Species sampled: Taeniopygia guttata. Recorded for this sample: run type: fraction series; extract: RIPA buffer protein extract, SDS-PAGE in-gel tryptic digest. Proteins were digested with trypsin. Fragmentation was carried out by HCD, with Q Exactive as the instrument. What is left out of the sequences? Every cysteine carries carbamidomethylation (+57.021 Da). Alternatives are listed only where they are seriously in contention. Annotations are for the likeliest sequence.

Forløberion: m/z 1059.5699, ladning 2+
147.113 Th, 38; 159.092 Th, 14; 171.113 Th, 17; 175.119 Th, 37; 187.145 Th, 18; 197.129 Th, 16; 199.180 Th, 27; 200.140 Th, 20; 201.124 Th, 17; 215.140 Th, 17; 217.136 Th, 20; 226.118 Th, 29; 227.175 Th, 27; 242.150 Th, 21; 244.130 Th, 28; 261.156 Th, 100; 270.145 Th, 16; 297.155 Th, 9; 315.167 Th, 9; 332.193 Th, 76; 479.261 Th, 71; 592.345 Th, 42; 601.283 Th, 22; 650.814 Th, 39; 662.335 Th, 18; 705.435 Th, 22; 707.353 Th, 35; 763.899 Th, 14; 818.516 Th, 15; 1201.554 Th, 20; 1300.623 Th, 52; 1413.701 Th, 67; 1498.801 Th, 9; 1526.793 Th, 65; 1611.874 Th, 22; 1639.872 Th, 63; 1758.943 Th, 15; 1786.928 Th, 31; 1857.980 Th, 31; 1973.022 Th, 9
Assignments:
  147.11 y1+
  261.16 y2+
  332.19 y3+
  479.26 y4+
  592.35 y5+
  705.44 y6+
  818.52 y7+
  1201.55 b10+
  601.28 b10++
  1300.62 b11+
  650.81 b11++
  1413.70 b12+
  707.35 b12++
  1526.79 b13+
  763.90 b13++
  1639.87 b14+
  1786.93 b15+
  1857.98 b16+
  244.13 y2-NH3+
  315.17 y3-NH3+
  217.14 a2+
  1498.80 a13+
  1611.87 a14+
  1758.94 a15+
  171.11 int(AV)
  199.18 int(LL-CO)
  227.18 int(LL)
  242.15 int(LQ)
Shortlist:
1. MLQEDELRDAVLLLFANK, fairly confident
Calculated monoisotopic mass: 2117.1191 Da; Intensity explained: 82%; Bond coverage: 8 of 17; Taxon: Taeniopygia guttata; Neutral mass: 2117.125 Da